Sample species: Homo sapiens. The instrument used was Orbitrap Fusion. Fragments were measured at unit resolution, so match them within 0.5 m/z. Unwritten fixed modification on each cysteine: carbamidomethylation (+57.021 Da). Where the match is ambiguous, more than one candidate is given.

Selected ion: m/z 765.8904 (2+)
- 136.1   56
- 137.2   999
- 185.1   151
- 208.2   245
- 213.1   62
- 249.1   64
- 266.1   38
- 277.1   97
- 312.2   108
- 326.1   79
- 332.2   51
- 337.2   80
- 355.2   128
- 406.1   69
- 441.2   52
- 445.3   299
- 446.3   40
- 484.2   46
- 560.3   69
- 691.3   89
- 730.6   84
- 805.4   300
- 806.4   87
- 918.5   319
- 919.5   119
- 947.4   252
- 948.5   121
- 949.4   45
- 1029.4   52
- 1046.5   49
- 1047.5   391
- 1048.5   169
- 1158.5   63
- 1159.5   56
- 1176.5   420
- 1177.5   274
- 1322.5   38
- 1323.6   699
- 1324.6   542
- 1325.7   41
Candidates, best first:
1. AK[Label:13C(6)15N(2)]FEELNMDLFR[Label:13C(6)15N(4)], probability 99%
Modifications: a heavy SILAC label on K2 and a heavy SILAC label on R12
Theoretical neutral mass: 1529.7667 Da
Precursor error: -0.3 ppm
Explained intensity: 68%
Cleavages seen: 11 of 11
Protein: Endoplasmic reticulum chaperone BiP (HSPA5, P11021)
Position in protein: 325-336
Protein's organism: Homo sapiens
Marked peaks: y1 (185.1), b2 (208.2), y2 (332.2), b3-H2O (337.2), b3 (355.2), y3 (445.3), y3 isotope (446.3), b4 (484.2), y4 (560.3), y5 (691.3), y11++ (730.6), y6 (805.4), y6 isotope (806.4), y7 (918.5), y7 isotope (919.5), y8-H2O (1029.4), y8 (1047.5), y8 isotope (1048.5), y9-H2O (1158.5), y9 (1176.5), y9 isotope (1177.5), y10 (1323.6), y10 isotope (1324.6)